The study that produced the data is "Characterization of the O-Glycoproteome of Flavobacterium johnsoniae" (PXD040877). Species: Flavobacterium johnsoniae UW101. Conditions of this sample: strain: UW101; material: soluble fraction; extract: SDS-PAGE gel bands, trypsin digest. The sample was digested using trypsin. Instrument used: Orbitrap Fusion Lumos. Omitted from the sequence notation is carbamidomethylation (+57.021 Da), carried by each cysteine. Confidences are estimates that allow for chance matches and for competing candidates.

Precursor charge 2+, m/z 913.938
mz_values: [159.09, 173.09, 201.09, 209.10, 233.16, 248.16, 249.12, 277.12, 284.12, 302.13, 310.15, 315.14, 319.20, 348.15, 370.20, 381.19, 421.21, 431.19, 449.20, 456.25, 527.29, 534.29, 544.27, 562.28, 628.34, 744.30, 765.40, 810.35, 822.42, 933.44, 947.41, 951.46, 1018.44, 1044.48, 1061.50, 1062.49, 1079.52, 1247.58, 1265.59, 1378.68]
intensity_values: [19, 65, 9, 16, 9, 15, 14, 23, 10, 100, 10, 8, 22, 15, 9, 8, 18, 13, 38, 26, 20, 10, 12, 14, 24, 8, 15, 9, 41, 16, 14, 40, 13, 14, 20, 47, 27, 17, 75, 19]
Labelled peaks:
248.16: y2
319.20: y3
456.25: y4
527.29: y5
628.34: y6
765.40: y7
822.42: y8
951.46: y9
1079.52: y10
1265.59: y11
1378.68: y12
173.09: b2
302.13: b3
449.20: b4
562.28: b5
1062.49: b9
933.44: y9-H2O
1061.50: y10-H2O
1247.58: y11-H2O
284.12: b3-H2O
431.19: b4-H2O
544.27: b5-H2O
1044.48: b9-H2O
421.21: a4
534.29: a5
201.09: int AE
209.10: int AH
249.12: int EF-CO
277.12: int EF
310.15: int HTA
315.14: int WQ
348.15: int AEF
381.19: int TAHA
159.09: immonium W
Putative peptide: TAEFLWQEGHTAHATK (high, 99%)
Modified residues: none
Monoisotopic mass: 1825.8747 Da
Explained intensity: 93%
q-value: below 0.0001
Species: Flavobacterium johnsoniae
Measured neutral mass: 1825.861 Da
Order taken from the database: T1-A2, T15-K16